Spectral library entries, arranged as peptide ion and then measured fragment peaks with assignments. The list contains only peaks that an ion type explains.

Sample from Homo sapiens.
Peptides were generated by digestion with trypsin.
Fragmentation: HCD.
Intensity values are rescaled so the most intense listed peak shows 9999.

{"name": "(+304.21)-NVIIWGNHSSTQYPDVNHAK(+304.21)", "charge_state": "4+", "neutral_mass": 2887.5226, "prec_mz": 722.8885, "x": [110.071, 136.076, 159.092, 213.087, 224.114, 252.109, 305.215, 330.212, 387.234, 419.258, 426.198, 451.321, 490.332, 518.327, 522.358, 542.808, 619.852, 631.411, 659.417, 663.368, 744.494, 748.402, 757.412, 773.459, 812.430, 812.930, 821.437, 894.458, 902.968, 903.471, 930.579, 987.593, 1084.608, 1101.638], "rel": [9999, 1437, 2392, 1218, 506, 835, 559, 1704, 514, 1367, 495, 3581, 622, 3974, 5366, 1349, 795, 5024, 2069, 848, 4668, 818, 595, 1227, 737, 989, 1274, 633, 795, 974, 824, 732, 1835, 1345], "label": ["imm H", "imm Y", "imm W", "PD internal", "NH-CO internal", "NH internal", "tag ion", "y3++", "y4++", "b1+", "PDVN internal", "y1+", "a2+", "b2+", "y2+", "y7++", "b8++", "b3+", "y3+", "b9++", "b4+", "b11-H2O++", "b11++", "y4+", "b12-H2O++", "b12-NH3++", "b12++", "y13++", "b13++", "b13++ isotope", "b5+", "b6+", "y7+", "b7+"]}
Confidence: high

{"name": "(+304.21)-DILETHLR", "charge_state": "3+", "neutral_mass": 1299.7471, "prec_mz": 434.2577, "x": [110.071, 158.092, 175.119, 213.135, 223.155, 239.114, 251.150, 263.658, 271.176, 288.203, 305.215, 319.174, 350.146, 352.198, 368.156, 408.235, 420.243, 425.262, 481.239, 505.332, 508.299, 509.281, 526.309, 533.327, 618.416, 637.341, 646.411, 655.351, 750.425, 768.435, 775.453, 881.519], "rel": [2152, 271, 2617, 1474, 254, 947, 425, 684, 323, 1793, 273, 399, 620, 291, 565, 562, 9999, 1758, 250, 1422, 206, 363, 3706, 6484, 320, 1501, 1835, 4265, 271, 1265, 607, 268], "label": ["imm H", "y1-NH3+", "y1+", "y3++", "HL-CO internal", "TH internal", "HL internal", "y4++", "y2-NH3+", "y2+", "tag ion", "y5-H2O++", "ETH-H2O internal", "THL internal", "ETH internal", "y3-NH3+", "b1+", "y3+", "LETH internal", "a2+", "y4-H2O+", "y4-NH3+", "y4+", "b2+", "a3+", "y5-H2O+", "b3+", "y5+", "y6-H2O+", "y6+", "b4+", "y7+"]}
Confidence: high